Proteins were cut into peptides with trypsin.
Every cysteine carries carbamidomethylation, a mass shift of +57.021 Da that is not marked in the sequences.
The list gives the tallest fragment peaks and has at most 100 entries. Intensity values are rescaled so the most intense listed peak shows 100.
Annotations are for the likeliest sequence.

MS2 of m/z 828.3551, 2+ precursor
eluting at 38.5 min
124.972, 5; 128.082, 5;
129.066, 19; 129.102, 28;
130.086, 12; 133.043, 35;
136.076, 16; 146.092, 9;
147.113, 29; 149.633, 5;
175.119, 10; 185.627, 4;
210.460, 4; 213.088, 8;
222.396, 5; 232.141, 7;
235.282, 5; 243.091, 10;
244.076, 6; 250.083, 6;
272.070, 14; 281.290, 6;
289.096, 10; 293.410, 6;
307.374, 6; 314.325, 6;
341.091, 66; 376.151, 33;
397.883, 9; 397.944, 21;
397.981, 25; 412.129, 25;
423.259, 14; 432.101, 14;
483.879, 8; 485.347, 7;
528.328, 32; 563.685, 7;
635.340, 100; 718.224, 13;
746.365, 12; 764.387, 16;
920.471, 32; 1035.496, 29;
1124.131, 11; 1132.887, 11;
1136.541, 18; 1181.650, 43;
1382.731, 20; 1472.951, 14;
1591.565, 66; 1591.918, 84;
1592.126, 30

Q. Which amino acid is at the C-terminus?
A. That is lysine (K).

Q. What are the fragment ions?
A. 147.113 = y1 +K; 423.259 = y3 +YI; 635.340 = y5 +PD; 764.387 = y6 +E; 920.471 = y8 +GV; 1035.496 = y9 +D; 1136.541 = y10 +T; 289.096 = b2 +QC; 129.102 = y1-18; 130.086 = y1-17; 746.365 = y6-18; 272.070 = b2-17; 432.101 = b3-17; 718.224 = b6-18; 376.151 = int PDY; 133.043 = Imm-C(cam); 136.076 = Imm-Y

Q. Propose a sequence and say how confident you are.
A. QCCATDGVEPDYIK [near certain]